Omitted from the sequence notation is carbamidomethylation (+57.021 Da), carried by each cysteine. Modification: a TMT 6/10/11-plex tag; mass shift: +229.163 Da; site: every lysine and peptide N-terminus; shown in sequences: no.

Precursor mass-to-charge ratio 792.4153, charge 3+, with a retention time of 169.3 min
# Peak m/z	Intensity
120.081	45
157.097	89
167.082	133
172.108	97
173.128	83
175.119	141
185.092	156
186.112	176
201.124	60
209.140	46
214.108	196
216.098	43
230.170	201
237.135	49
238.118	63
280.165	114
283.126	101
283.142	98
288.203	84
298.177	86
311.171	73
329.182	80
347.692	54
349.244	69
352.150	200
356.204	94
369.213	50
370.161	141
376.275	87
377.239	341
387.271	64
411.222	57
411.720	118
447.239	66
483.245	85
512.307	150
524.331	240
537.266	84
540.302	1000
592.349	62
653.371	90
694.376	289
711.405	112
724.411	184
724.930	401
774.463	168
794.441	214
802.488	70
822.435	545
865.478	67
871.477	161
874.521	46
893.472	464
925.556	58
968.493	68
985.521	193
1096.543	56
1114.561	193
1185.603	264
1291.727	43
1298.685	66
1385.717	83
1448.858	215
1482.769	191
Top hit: FYPGQAPSLAENFAEHVLR (99%)
Molecular formula: C107[13C]4H164N27[15N]O30 | Calculated monoisotopic mass: 2374.2273 Da | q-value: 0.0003 | Protein: Mitochondrial chaperone BCS1 (BCS1L, Q9Y276) | Location: 368-386 | Species: Homo sapiens | Observed mass: 2374.224 Da
Ions assigned: {"y1": 175.119, "y2": 288.203, "y3": 387.271, "y4": 524.331, "y5": 653.371, "y6": 724.411, "y7": 871.477, "y8": 985.521, "y9": 1114.561, "y10": 1185.603, "y11": 1298.685, "y12": 1385.717, "y13": 1482.769, "b1": 377.239, "b2": 540.302, "b4": 694.376, "b5": 822.435, "b6": 893.472, "y8-NH3": 968.493, "y9-H2O": 1096.543, "a1": 349.244, "a2": 512.307, "a5": 794.441, "a6": 865.478, "internal-PS-CO": 157.097, "internal-PS-H2O": 167.082, "internal-SL-CO": 173.128, "internal-PS": 185.092, "internal-SL": 201.124, "internal-HV-CO": 209.140, "internal-HV": 237.135, "internal-PSL-H2O": 280.165, "internal-PGQ": 283.142, "internal-PSL": 298.177, "internal-APSL": 369.213, "immonium F": 120.081, "cleaved tag": 230.170}

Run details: Derived from Homo sapiens. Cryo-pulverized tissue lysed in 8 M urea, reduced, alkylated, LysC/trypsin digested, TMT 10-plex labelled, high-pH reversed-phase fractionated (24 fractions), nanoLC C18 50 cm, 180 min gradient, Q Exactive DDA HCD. Digestion was done with trypsin. The instrument was Q Exactive, and the fragmentation method was HCD.